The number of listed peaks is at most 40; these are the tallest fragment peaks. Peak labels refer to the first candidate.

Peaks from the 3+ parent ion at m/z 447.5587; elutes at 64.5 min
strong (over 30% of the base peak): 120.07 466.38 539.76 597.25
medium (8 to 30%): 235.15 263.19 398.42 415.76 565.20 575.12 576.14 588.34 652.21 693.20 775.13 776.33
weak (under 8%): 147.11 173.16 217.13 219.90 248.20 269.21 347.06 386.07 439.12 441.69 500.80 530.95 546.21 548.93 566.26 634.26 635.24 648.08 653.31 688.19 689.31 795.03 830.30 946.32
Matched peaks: 120.07 (imm F) | 147.11 (y_1+) | 235.15 (a_2+) | 248.20 (y_2+) | 263.19 (b_2+) | 398.42 (b_6++) | 415.76 (y_7++) | 441.69 (precursor-H2O+++) | 466.38 (y_8++) | 539.76 (y_9++) | 546.21 (y_5+) | 588.34 (y_10-H2O++) | 597.25 (y_10++) | 648.08 (b_5+) | 693.20 (y_6+) | 830.30 (y_7+)
Peptide candidates: {"FDFTHFAQVTK": "very strong, 99%"}
Monoisotopic mass: 1339.6561 Da
Mass error: -1.4 ppm
Backbone bonds with an ion: 8 of 10
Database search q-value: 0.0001
Precursor neutral mass: 1339.654 Da

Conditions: The proteins underwent trypsin digestion. Note that the data were acquired on Orbitrap Fusion Lumos with HCD fragmentation. Fragment m/z values are accurate only to about 0.5.